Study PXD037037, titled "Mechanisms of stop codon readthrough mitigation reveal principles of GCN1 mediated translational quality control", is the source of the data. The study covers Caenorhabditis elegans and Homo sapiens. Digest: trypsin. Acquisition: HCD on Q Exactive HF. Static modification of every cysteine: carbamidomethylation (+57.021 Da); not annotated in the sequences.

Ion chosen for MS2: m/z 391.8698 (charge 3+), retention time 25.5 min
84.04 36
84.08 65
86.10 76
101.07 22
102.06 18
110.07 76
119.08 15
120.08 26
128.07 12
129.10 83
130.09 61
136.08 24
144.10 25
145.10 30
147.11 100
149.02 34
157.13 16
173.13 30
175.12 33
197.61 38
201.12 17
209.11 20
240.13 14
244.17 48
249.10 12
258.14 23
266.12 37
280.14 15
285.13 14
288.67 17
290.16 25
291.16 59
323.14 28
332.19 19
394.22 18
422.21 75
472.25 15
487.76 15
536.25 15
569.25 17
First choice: TAAHLVSM[+15.9949]AEK
Conf.: tentative, 60%
Alternative assignments: anything else [tentative, 40%]
Observed mass: 1172.588 Da
Assignments: 84.04 imm. E-H2O | 84.08 imm. K-NH3 | 86.10 imm. L/I | 102.06 imm. E | 110.07 imm. H | 129.10 y1-H2O | 130.09 y1-NH3 | 145.10 a2 | 147.11 y1 | 258.14 y2-H2O | 280.14 internal-AAH